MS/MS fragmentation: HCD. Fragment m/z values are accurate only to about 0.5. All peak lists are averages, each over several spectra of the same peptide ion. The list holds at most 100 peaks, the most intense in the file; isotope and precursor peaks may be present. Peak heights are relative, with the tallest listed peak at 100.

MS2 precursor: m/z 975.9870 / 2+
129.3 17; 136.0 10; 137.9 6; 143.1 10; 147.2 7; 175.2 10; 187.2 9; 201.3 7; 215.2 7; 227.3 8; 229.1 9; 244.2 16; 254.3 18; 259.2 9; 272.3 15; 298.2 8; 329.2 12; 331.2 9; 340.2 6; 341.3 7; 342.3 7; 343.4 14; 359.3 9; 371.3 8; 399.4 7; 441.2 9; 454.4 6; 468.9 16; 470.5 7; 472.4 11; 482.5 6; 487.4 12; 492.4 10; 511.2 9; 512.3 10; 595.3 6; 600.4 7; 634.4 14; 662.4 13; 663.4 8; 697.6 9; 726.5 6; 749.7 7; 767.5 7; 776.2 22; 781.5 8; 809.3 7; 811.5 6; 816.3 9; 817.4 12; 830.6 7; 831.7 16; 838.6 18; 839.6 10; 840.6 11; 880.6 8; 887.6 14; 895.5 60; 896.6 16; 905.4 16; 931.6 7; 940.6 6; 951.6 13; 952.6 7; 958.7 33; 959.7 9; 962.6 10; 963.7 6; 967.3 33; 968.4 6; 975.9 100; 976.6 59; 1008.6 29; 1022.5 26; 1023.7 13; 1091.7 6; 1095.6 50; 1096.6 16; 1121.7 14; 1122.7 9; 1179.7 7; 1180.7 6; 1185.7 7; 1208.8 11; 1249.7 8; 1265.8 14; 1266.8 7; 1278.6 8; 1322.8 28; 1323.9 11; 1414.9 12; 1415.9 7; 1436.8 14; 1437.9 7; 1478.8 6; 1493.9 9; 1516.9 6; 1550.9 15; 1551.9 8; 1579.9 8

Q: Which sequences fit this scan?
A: AAEEGGNGGLSLGGFFSRPK, 99%

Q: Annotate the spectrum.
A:
- b2, 143.1
- y1, 147.2
- y2-NH3, 227.3
- y2 or a3, 244.2
- b3-H2O, 254.3
- b3, 272.3
- y4, 487.4
- y5, 634.4
- y16++, 776.2
- y6, 781.5
- y7, 838.6
- y7 M+1, 839.6
- y17++, 840.6
- y8, 895.5
- y8 M+1, 896.6
- y19++, 940.6
- p-H2O++, 967.3
- y9, 1008.6
- y10, 1095.6
- y10 M+1, 1096.6
- y11, 1208.8
- y12, 1265.8
- y12 M+1, 1266.8
- y13, 1322.8
- y13 M+1, 1323.9
- y14, 1436.8
- y14 M+1, 1437.9
- y15, 1493.9
- y16, 1550.9

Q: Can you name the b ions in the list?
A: b2 and b3.